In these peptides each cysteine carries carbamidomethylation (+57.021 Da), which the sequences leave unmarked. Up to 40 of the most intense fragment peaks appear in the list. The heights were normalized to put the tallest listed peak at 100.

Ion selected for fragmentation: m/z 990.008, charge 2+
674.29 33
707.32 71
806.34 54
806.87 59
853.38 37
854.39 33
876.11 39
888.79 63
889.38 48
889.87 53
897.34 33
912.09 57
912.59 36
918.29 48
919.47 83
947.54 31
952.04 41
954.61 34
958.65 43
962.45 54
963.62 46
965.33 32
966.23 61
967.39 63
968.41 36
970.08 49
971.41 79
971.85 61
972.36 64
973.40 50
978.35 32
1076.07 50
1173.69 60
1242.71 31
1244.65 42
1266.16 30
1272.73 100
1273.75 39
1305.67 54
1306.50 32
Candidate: SARPVYPFAAIVGQDEMK (prob. 0.90)
Mods: none
Calculated mass: 1977.9982 Da
Matched intensity: 27%
Bond coverage: 4 of 17
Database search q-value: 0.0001
Fragment assignments: 1272.73 is b12, 919.47 is y8, 707.32 is y6, 1173.69 is b11, 806.34 is y7, 1305.67 is y12, 1273.75 is b12 13C, 674.29 is b6, 1306.50 is y12 13C

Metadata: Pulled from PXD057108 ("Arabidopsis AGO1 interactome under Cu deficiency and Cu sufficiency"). The origin of the sample is Arabidopsis thaliana. Conditions of this sample: strain: Col-0; material: seedlings; time: 12 days growth; extract: Strep-Tactin affinity purification of TST-AGO1 complexes. Digestion of the proteins employed trypsin. Fragmentation was carried out by CID, with Orbitrap Fusion as the instrument. Fragment masses are of low resolution, good to about 0.5 m/z.